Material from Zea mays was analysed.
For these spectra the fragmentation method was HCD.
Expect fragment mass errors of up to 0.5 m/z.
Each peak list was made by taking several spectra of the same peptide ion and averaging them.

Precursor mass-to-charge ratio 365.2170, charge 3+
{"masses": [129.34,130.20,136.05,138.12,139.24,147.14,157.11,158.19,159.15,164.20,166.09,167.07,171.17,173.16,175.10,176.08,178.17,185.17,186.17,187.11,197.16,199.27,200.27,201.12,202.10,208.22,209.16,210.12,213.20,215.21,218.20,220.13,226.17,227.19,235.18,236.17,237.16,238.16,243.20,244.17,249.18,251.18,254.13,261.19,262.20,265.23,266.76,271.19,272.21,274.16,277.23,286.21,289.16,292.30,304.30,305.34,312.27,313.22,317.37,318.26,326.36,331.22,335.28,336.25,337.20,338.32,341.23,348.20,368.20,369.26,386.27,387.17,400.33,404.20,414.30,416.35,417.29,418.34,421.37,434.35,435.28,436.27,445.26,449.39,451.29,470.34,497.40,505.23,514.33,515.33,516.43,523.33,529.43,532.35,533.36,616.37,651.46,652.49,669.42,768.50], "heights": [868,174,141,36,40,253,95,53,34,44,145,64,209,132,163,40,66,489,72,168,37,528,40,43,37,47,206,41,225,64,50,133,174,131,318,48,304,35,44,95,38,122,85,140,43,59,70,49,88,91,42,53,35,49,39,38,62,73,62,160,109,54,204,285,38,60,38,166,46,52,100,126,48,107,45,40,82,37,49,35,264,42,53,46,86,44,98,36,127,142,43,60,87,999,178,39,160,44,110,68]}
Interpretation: LLVVHPSSNK 99%
Monoisotopic mass: 1092.6291 Da
Cleavages seen: 7 of 9
Order not shown by the fragments: L1-V3
Ions assigned: y5 (532.35) | a2 (199.27) | y4 (435.28) | y1 (147.14) | b2-H2O (209.16) | y6(2+) (335.28) | y5 isotope (533.36) | y3 (348.20) | y5-NH3 (515.33) | y2 (261.19) | y6 (669.42) | b3 or y6-H2O(2+) (326.36) | y2-NH3 (244.17) | b8(2+) or y4-H2O (417.29) | y7 (768.50) | y2-H2O (243.20) | y5-NH3 isotope (516.43) | y4 isotope (436.27)